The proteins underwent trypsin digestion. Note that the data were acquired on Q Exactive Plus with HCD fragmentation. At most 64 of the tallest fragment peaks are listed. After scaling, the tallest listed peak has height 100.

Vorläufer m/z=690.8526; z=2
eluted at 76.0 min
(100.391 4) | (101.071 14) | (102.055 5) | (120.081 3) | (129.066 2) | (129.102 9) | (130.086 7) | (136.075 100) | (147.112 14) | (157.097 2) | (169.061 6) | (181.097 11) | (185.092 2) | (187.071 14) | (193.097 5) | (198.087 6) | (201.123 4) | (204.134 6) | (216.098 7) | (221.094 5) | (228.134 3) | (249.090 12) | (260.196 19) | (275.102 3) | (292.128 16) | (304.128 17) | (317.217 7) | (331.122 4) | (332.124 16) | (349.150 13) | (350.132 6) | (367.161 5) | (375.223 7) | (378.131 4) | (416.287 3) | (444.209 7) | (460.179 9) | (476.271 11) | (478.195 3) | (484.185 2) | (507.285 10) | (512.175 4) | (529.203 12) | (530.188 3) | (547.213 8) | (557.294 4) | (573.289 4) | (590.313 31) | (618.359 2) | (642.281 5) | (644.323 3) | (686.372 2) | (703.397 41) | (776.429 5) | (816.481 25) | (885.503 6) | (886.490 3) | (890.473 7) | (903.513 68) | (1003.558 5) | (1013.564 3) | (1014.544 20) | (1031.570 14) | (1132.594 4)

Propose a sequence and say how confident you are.
EGYQSLLNTDLK
Probability: 0.99

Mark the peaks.
immonium Y at 136.075 | y8+ at 903.513 | y6+ at 703.397 | y5+ at 590.313 | y7+ at 816.481 | y9-NH3+ at 1014.544 | y2+ at 260.196 | internal YQ at 292.128 | b3-H2O+ at 332.124 | y9+ at 1031.570 | immonium Q at 101.071 | y1+ at 147.112 | b2+ at 187.071 | internal GYQ at 349.150 | y4+ at 476.271 | y9-H2O++ at 507.285 | b4-H2O+ at 460.179 | y1-H2O+ at 129.102 | b5-H2O+ at 547.213 | y3+ at 375.223 | internal QS at 216.098 | internal LNTD at 444.209 | y1-NH3+ at 130.086 | b3+ at 350.132 | y8-H2O+ at 885.503 | internal QS-H2O at 198.087 | b2-H2O+ at 169.061 | internal GY at 221.094 | internal GY-CO at 193.097 | a1+ at 102.055 | y5-NH3+ at 573.289 | internal SL at 201.123 | internal NTD at 331.122 | y9-H2O+ at 1013.564 | y8-NH3+ at 886.490 | internal LN at 228.134 | b4+ at 478.195 | y6-NH3+ at 686.372